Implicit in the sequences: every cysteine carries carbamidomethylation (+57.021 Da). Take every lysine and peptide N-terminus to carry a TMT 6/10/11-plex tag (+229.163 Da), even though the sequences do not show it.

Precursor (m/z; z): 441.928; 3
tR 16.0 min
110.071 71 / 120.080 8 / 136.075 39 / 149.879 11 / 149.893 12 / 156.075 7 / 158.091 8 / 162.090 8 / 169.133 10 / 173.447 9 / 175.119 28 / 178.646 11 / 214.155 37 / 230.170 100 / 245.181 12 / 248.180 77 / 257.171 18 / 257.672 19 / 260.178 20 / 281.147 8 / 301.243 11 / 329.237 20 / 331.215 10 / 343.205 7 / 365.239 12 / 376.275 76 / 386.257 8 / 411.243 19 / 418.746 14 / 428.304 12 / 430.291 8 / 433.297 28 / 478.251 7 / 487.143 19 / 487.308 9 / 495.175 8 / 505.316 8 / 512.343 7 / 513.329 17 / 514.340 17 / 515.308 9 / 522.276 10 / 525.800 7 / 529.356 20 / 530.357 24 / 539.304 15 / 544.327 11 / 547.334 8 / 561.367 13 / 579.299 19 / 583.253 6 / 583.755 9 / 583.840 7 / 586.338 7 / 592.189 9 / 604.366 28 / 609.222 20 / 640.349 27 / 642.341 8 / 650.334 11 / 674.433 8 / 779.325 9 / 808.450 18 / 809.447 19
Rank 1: TM(ox)TALQGK (highly likely, 90%)
Modified residues: oxidation on M2; Bond coverage: 6 of 7; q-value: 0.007; From protein: T-complex protein 1 subunit gamma (CCT3, Q84WV1); Location: 462-469; Precursor neutral mass: 1322.762 Da; Residues whose order the peaks leave open: L5-Q6
Fragment ions:
110.071 71 none / 120.080 8 none / 136.075 39 none / 149.879 11 none / 149.893 12 none / 156.075 7 none / 158.091 8 none / 162.090 8 none / 169.133 10 none / 173.447 9 none / 175.119 28 none / 178.646 11 none / 214.155 37 none / 230.170 100 tag ion / 245.181 12 none / 248.180 77 none / 257.171 18 none / 257.672 19 none / 260.178 20 none / 281.147 8 none / 301.243 11 none / 329.237 20 none / 331.215 10 b1 / 343.205 7 none / 365.239 12 none / 376.275 76 y1 / 386.257 8 none / 411.243 19 none / 418.746 14 none / 428.304 12 none / 430.291 8 none / 433.297 28 y2 / 478.251 7 b2 / 487.143 19 none / 487.308 9 none / 495.175 8 none / 505.316 8 none / 512.343 7 none / 513.329 17 none / 514.340 17 none / 515.308 9 none / 522.276 10 none / 525.800 7 none / 529.356 20 none / 530.357 24 none / 539.304 15 none / 544.327 11 y3-NH3 / 547.334 8 none / 561.367 13 none / 579.299 19 b3 / 583.253 6 none / 583.755 9 none / 583.840 7 none / 586.338 7 b4-CH4SO / 592.189 9 none / 604.366 28 none / 609.222 20 none / 640.349 27 none / 642.341 8 none / 650.334 11 b4 / 674.433 8 y4 / 779.325 9 none / 808.450 18 none / 809.447 19 none

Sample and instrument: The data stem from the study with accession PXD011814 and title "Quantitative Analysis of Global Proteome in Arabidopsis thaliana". Source organism: Arabidopsis thaliana. Experimental condition: material: seedling. Protease used: trypsin. Instrument: Q Exactive (fragmentation by HCD).